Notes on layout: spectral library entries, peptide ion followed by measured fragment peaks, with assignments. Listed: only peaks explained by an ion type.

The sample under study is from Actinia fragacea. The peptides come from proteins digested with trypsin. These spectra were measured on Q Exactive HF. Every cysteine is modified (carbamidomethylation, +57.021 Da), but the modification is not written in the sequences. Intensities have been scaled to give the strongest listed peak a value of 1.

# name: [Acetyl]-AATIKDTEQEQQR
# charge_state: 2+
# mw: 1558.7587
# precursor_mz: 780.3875
145.097 <0.067> "int. AT-CO"
173.091 <0.041> "int. AT"
175.118 <0.172> "y1"
185.092 <0.253> "b2"
217.081 <0.052> "int. DT"
258.144 <0.109> "a3"
268.128 <0.609> "b3-H2O"
286.139 <0.663> "b3"
303.177 <0.059> "y2"
381.212 <0.322> "b4-H2O"
431.235 <0.118> "y3"
560.278 <0.057> "y4"
572.763 <0.095> "y9-NH3^2"
581.277 <0.325> "y9^2"
628.815 <0.043> "y10-H2O^2"
637.817 <0.124> "y10^2"
642.341 <0.114> "b6"
688.338 <0.304> "y5"
723.859 <0.084> "y12^2"
771.376 <0.251> "precursor-H2O^2"
817.377 <0.138> "y6"
918.426 <0.323> "y7"
1015.439 <0.053> "y8-H2O"
1033.451 <1.000> "y8"
1143.536 <0.073> "y9-H2O"
1161.546 <0.949> "y9"
1274.627 <0.204> "y10"
1375.673 <0.049> "y11"
END
Confidence: 99%